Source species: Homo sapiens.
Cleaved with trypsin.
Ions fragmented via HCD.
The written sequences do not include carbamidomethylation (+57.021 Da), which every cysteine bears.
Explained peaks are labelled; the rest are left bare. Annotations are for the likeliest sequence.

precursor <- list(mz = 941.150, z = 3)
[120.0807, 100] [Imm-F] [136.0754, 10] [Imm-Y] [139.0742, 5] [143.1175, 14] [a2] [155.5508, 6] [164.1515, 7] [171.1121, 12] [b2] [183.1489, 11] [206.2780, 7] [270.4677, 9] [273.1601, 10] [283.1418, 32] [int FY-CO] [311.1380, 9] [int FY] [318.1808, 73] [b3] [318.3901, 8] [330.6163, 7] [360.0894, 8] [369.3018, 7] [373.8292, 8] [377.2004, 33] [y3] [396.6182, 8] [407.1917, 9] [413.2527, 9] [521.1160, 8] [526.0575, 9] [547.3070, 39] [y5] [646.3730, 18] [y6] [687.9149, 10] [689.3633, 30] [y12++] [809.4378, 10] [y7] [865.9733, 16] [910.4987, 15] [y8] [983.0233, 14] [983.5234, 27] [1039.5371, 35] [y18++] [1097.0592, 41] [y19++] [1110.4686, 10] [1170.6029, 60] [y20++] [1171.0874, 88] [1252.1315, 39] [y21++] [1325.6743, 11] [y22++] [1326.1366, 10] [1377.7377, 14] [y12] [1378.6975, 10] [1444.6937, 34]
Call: GLFYFDNSFRPVPLEQTYVGITEK picked at isotope +1
Assignment confidence: 90%
Mods: none | Molecular formula: C133H194N30O38 | Theoretical neutral mass: 2819.4170 Da | Explained intensity: 63% | Backbone bonds with an ion: 11 of 23 | Organism: Homo sapiens